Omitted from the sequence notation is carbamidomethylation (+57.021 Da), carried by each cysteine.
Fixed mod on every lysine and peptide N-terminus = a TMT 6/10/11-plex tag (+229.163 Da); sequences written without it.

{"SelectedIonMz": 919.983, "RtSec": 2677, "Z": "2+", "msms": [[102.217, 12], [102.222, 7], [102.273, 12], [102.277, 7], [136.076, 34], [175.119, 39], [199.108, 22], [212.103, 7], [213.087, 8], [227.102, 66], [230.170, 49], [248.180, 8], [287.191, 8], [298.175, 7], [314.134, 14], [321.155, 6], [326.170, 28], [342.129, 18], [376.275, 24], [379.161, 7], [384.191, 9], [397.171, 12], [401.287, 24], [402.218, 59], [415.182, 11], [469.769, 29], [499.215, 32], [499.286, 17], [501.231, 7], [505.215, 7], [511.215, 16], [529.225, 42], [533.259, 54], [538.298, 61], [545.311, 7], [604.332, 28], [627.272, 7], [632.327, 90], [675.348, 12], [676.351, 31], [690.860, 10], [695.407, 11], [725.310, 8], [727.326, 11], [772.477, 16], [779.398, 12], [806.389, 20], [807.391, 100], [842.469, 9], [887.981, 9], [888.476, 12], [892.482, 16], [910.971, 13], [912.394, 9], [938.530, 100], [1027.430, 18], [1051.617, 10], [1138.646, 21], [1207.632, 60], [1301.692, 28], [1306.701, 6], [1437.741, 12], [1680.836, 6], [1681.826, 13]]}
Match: GDMVPLSGVTDLSYR - 50%; GDMVPLSGVTDISYR - 50%
Leucine and isoleucine cannot be told apart here.
Interpreted peaks (first sequence): 136.076 = Y immonium; 175.119 = y1; 230.170 = tag ion; 287.191 = b1; 298.175 = int. PLS; 321.155 = y2-17; 402.218 = b2; 533.259 = b3; 538.298 = y4; 604.332 = a4; 632.327 = b4; 842.469 = b6; 910.971 = parent-18^2; 1207.632 = y11; 1306.701 = y12; 1437.741 = y13

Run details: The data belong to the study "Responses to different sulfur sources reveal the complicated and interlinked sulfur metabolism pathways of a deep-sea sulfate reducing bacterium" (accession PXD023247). Origin (species): Oceanidesulfovibrio marinus. Sample conditions: run type: fraction series; strain: CS1; material: cells. Peptides were generated by digestion with trypsin. Fragmentation: HCD; instrument: Q Exactive Plus.